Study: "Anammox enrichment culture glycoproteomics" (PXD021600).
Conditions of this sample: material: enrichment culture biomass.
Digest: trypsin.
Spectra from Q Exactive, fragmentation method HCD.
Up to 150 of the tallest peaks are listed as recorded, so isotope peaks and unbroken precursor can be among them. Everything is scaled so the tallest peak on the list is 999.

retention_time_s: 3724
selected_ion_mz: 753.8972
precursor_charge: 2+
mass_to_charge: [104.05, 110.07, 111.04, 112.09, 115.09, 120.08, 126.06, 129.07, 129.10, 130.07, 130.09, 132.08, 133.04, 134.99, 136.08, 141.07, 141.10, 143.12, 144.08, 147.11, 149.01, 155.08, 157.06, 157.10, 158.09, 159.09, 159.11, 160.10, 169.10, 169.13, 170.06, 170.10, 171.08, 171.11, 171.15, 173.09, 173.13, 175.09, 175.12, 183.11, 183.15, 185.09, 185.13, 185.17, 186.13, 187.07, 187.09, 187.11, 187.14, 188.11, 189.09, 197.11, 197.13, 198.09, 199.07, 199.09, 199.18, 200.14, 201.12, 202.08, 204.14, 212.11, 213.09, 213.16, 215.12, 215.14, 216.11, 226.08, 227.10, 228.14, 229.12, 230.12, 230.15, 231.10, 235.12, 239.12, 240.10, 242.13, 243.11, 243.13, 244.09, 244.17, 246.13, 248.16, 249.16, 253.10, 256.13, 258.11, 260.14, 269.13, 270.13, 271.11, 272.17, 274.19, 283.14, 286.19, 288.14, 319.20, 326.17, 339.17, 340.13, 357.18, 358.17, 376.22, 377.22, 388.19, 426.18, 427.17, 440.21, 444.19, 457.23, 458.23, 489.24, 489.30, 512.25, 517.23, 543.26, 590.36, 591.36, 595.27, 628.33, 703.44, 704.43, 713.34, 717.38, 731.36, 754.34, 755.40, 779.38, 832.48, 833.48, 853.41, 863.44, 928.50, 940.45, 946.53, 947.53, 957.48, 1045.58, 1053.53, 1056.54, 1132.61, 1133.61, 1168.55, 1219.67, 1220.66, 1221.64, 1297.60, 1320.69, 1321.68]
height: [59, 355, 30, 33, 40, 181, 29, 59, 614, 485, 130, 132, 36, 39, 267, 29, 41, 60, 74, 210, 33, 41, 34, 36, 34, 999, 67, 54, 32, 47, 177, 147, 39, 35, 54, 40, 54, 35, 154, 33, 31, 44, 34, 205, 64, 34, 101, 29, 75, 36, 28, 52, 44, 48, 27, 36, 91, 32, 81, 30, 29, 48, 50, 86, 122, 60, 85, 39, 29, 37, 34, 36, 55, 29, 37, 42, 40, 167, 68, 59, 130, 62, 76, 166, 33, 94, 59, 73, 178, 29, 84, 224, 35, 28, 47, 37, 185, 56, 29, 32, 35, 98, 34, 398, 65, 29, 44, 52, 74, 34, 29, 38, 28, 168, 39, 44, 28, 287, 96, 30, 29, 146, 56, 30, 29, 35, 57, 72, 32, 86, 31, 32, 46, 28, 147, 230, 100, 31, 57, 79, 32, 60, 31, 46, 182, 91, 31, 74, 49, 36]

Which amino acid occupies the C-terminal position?
Lysine, written K.

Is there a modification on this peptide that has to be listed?
No, none to report.

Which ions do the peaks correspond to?
147.11 = y1 +K; 248.16 = y2 +T; 319.20 = y3 +A; 376.22 = y4 +G; 489.30 = y5 +I; 590.36 = y6 +T; 703.44 = y7 +I; 832.48 = y8 +E; 946.53 = y9 +N; 1045.58 = y10 +V; 1219.67 = y12 +SS; 1320.69 = y13 +T; 288.14 = b2 +WT; 129.10 = y1-H2O; 130.09 = y1-NH3; 230.15 = y2-H2O; 928.50 = y9-H2O; 270.13 = b2-H2O; 444.19 = b4-H2O; 543.26 = b5-H2O; 260.14 = a2; 212.11 = int GAT-H2O; 230.12 = int GAT; 339.17 = int NEI-H2O; 357.18 = int NEI; 388.19 = int SSVN; 458.23 = int NEIT; 159.09 = W immonium; 160.10 = W immonium iso1; 377.22 = y4 iso1; 591.36 = y6 iso1; 833.48 = y8 iso1; 947.53 = y9 iso1; 1220.66 = y12 iso1

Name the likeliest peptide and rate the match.
WTSSVNEITIGATK (prob. 99%)

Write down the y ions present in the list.
y1, y2, y3, y4, y5, y6, y7, y8, y9, y10, y12 and y13.

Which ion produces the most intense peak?
That's W immonium at m/z 159.09, in other words the immonium ion of tryptophan.

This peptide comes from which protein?
Corrinoid/iron-sulfur protein small subunit (acsD, Q1PYX6, Kuenenia stuttgartiensis), residues 10 to 23.